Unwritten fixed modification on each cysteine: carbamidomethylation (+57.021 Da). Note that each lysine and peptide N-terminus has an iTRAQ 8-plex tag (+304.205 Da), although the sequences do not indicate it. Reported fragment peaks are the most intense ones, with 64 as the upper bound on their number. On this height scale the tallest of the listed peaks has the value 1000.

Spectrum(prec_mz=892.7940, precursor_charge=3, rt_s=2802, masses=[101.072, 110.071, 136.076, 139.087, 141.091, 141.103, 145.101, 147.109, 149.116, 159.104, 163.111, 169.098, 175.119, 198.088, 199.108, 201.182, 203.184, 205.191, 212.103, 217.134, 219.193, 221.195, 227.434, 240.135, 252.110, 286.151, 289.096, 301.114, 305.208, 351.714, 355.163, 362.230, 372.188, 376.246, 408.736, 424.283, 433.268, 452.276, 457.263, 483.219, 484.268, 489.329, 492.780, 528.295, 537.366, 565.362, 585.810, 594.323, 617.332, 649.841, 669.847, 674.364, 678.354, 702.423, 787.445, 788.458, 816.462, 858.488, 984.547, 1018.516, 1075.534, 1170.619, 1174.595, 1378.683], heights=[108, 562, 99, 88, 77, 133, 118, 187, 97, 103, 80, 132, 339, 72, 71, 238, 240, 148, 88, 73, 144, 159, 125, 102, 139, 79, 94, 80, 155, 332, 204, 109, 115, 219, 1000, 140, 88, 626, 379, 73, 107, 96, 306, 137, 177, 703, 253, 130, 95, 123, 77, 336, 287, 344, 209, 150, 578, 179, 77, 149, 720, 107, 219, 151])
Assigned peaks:
imm. Q: 101.072
imm. H: 110.071
int(PA-CO): 141.103
int(PA): 169.098
y1: 175.119
int(NP): 212.103
int(PAA): 240.135
int(HN): 252.110
y2-NH3: 286.151
int(GCA): 289.096
int(DQG): 301.114
b3++: 351.714
int(PAAD): 355.163
int(LGSN): 372.188
b4++: 408.736
a1: 424.283
b1: 452.276
b5++: 457.263
int(PAADQ): 483.219
b6-NH3++: 484.268
b6++: 492.780
b7++: 528.295
a2: 537.366
b2: 565.362
b8++: 585.810
y5: 617.332
b9++: 649.841
b10-NH3++: 669.847
y6: 674.364
b10++: 678.354
b3: 702.423
y7: 787.445
b4: 816.462
y8: 858.488
b6: 984.547
y9: 1018.516
y10: 1075.534
b8: 1170.619
y11: 1174.595
y13: 1378.683
First choice: FLHNPAADQGFVGCALGSNIQR 0.99
Mods: only the fixed ones
Theoretical neutral mass: 2675.3545 Da
Error: +2.1 ppm
Intensity explained: 77%
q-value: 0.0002
Observed mass: 2675.360 Da

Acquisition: The sample was sourced from Capra hircus. The sample: strain: Anhui white goat; material: ovary; itraq mix: prepubertal and pubertal ovaries. Proteolysis: trypsin. Which instrument? Q Exactive HF.